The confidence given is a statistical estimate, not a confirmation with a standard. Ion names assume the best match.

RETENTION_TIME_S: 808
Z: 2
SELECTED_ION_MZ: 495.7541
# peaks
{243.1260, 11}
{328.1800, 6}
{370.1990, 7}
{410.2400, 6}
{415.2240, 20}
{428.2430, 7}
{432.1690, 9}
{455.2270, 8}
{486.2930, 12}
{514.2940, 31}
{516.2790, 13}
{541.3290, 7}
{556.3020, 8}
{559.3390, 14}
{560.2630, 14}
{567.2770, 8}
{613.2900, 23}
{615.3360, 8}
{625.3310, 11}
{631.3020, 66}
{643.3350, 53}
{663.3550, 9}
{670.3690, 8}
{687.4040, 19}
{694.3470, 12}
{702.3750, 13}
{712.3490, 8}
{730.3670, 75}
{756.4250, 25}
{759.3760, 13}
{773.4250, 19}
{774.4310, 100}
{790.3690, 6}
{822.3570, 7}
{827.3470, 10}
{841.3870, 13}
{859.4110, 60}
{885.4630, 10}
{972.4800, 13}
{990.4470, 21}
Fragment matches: y5 (559.3390), y6 (687.4040), y7 (774.4310), b4 (432.1690), b5 (560.2630), b6 (631.3020), b7 (730.3670), b8 (859.4110), y5-H2O (541.3290), y6-NH3 (670.3690), y7-H2O (756.4250), y8-H2O (885.4630), b6-H2O (613.2900), a7 (702.3750), int(SQKA) (415.2240), int(KAVE) (428.2430)
Plausible peptides: {"SESQKAVEL": "secure, 99%"}
PTMs: none | Elemental formula: C41H71N11O17 | Explained intensity: 60% | Precursor neutral mass: 989.494 Da

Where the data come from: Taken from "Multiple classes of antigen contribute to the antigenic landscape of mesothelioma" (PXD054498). Taxon: Homo sapiens. The study maps the HLA class I immunopeptidome of mesothelioma to find candidate vaccine antigens such as cancer-testis antigens, endogenous retrovirus peptides and modified peptides. This deposit holds four pleural effusion cell samples, one per patient with epithelioid mesothelioma, each analysed once; there is no control group. Conditions of this sample: material: pleural effusion cells; clinical group: epithelioid malignant pleural mesothelioma; extract: HLA class I peptides (W6/32 immunoprecipitation). Keep in mind that nobody digested this sample with a protease before measuring it. Acquisition instrument: Bruker Daltonics timsTOF series.